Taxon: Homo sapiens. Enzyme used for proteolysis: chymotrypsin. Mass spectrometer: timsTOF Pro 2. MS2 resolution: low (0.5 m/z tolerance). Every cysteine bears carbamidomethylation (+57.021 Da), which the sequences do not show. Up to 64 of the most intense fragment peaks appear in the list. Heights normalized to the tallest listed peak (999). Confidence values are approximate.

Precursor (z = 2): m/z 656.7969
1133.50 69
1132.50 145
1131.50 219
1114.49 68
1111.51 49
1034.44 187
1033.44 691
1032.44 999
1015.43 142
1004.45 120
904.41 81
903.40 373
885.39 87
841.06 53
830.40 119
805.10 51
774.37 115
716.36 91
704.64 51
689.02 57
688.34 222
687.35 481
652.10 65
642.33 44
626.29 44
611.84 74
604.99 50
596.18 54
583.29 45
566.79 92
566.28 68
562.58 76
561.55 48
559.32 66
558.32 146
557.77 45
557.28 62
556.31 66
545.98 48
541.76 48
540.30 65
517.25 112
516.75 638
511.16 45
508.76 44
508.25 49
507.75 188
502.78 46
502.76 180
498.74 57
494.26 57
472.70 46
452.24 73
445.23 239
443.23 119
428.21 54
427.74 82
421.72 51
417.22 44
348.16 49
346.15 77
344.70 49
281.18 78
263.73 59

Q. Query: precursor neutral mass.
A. Using (m/z − 1.00728) × 2, the mass is 1311.579 Da.

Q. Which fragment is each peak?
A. y2 (281.18) | y5 (626.29) | y8^2 (498.74) | b4 (445.23) | b5 (558.32) | b6 (687.35) | b7 (774.37) | b8 (903.40) | b9 (1032.44) | b9^2 (516.75) | b10 (1131.50) | b4-NH3 (428.21) | b5-H2O (540.30) | b8-H2O (885.39) | b9-NH3 (1015.43) | b10-NH3 (1114.49) | a4 (417.22) | a9 (1004.45) | b5 iso1 (559.32) | b6 iso1 (688.34) | b8 iso1 (904.41) | b9 iso1 (1033.44) | b10 iso1 (1132.50)

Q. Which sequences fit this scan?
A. DSNKIESEEVY - high

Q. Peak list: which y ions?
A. y2, y5 and y8.

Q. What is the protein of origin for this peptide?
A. Interphotoreceptor matrix proteoglycan 1 (IMPG1, Q17R60), residues 326 to 336.

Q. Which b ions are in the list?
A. b4, b5, b6, b7, b8, b9 and b10.

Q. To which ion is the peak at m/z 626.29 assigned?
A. The m/z 626.29 peak is y5, meaning the last 5 residues (SEEVY), charge 1+.